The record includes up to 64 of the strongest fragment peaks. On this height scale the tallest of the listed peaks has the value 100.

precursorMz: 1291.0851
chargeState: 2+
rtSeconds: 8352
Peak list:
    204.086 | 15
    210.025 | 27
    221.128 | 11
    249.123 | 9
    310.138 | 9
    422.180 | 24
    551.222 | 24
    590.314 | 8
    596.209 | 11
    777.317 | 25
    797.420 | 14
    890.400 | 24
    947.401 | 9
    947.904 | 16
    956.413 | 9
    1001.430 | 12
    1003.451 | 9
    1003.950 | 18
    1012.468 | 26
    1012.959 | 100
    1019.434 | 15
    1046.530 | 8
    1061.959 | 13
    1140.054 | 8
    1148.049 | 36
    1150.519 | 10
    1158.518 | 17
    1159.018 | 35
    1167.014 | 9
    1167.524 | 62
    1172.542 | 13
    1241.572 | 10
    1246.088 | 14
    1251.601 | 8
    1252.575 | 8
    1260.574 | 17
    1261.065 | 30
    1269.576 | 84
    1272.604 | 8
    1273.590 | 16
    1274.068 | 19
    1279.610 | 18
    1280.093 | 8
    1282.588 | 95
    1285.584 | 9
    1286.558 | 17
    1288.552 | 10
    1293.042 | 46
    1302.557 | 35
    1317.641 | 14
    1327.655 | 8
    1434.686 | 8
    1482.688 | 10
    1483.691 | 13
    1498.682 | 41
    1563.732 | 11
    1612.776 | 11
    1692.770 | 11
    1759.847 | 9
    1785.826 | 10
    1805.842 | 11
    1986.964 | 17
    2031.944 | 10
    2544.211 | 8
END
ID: TFPPDLNFLPVPGEELPEEC[Carbamidomethyl]SR with a calcium ion in place of two protons (+37.947 Da) (unlocalised)
Certainty: 40%
Could also be: none
Observed mass: 2580.156 Da
Matched peaks: y(3)+ = 422.180; y(4)+ = 551.222; y(6)+ = 777.317; y(7)+ = 890.400; y(8)+ = 1019.434; y(11)+ = 1302.557; y(13)+ = 1498.682; y(20)++ = 1167.014; b(2)+ = 249.123; b(5)+ = 596.209; b(11)+ = 1279.610; y(8)-H2O+ = 1001.430; y(20)-NH3++ = 1158.518; a(2)+ = 221.128; a(11)+ = 1251.601; y(20)-NH3++ isotope = 1159.018

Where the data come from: Species in the dataset: Homo sapiens and Mus musculus. Cleavage enzyme: trypsin. Acquired on Q Exactive.